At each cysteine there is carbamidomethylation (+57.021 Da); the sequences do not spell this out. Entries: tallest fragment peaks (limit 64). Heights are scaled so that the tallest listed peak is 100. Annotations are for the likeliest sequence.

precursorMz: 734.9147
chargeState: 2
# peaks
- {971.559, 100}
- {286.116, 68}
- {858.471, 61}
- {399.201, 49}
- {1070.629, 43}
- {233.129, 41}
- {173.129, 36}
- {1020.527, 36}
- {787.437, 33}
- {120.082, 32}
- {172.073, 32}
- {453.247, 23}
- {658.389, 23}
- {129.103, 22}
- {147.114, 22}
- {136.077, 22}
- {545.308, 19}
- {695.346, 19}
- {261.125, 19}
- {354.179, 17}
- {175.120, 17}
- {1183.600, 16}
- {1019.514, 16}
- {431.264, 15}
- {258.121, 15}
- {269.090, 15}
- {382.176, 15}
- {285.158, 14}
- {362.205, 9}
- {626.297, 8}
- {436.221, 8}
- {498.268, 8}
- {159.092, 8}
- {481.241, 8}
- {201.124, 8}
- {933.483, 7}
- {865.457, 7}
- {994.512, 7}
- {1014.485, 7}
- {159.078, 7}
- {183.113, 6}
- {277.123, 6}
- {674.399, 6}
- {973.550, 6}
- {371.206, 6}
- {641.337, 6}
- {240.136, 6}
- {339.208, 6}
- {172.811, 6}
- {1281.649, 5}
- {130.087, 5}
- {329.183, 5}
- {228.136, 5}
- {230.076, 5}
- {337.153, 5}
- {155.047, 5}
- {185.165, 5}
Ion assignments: y1 (147.11), y4 (431.26), y5 (545.31), y6 (658.39), y7 (787.44), y8 (858.47), y9 (971.56), y10 (1070.63), b2 (172.07), b3 (286.12), b4 (399.20), b5 (498.27), y1-18 (129.10), y1-17 (130.09), b2-17 (155.05), b3-17 (269.09), b4-17 (382.18), b5-17 (481.24), a3 (258.12), a4 (371.21), int(NL) (228.14), int(GNL) (285.16)
Matches:
* NGNLVLAELNGQVK (confidence 0.99)
PTMs: none
Molecular formula: C63H109N19O21
Matched intensity: 57%
Bonds covered: 10 of 13
Measured neutral mass: 1467.815 Da
Stretches of unproven order: N1-G2, G11-V13

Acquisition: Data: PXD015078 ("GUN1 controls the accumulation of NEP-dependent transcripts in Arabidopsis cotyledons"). The biological source of the sample is Arabidopsis thaliana. Conditions of this sample: strain: Col-0; genotype: wild type; material: seedlings (cotyledons); treatment: lincomycin; time: 6 days after sowing; extract: soluble protein fraction. The digest was prepared with trypsin. For these measurements the instrument was Q Exactive.